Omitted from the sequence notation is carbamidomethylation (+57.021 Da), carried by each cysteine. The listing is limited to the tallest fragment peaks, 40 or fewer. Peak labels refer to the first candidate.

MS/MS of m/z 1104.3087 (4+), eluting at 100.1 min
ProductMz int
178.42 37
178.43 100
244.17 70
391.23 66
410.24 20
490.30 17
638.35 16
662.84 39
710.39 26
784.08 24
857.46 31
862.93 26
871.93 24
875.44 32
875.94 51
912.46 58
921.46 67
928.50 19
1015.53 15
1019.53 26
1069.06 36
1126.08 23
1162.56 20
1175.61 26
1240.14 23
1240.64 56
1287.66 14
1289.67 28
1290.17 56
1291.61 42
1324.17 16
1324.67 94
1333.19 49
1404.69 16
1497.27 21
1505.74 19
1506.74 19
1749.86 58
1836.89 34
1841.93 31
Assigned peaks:
b_11	1324.67
y_2	244.17
b_16++	921.46
y_3	391.23
y_15	1749.86
b_16-H2O++	912.46
b_22++ iso1	1240.64
b_23++ iso1	1290.17
y_15++ iso1	875.94
b_24++	1333.19
y_11	1291.61
b_11++	662.84
b_19++	1069.06
y_16	1836.89
y_15++	875.44
y_7	857.46
b_16	1841.93
b_23++	1289.67
y_6	710.39
b_21++	1175.61
b_15-H2O++	862.93
b_18++	1019.53
b_21+++	784.08
b_15++	871.93
b_22++	1240.14
b_20++	1126.08
int. PVVN	410.24
y_10	1162.56
y_13 iso1	1506.74
y_13	1505.74
y_8	928.50
y_4	490.30
b_24-H2O++	1324.17
int. PVVNVE	638.35
y_12	1404.69
y_9	1015.53
Likeliest peptide: SHDELPRTFQIPGYTVPVVNVEVSPFTIEM(+15.99)SAFGYVFPK
Certainty: 99%
Calculated mass: 4413.2031 Da | Mass error: +0.6 ppm | Share of listed intensity explained: 88% | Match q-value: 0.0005 | Protein: Apolipoprotein B-100 (APOB, P04114) | Location: 3238-3276 | Organism: Homo sapiens

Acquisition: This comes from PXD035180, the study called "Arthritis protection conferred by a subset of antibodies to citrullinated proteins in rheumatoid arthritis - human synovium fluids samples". Sample source (organism): Homo sapiens. Experimental condition: material: synovial fluid, immunoprecipitated; clinical group: rheumatoid arthritis. Peptides were generated by digestion with trypsin. Acquisition details: instrument Orbitrap Fusion Lumos, fragmentation HCD.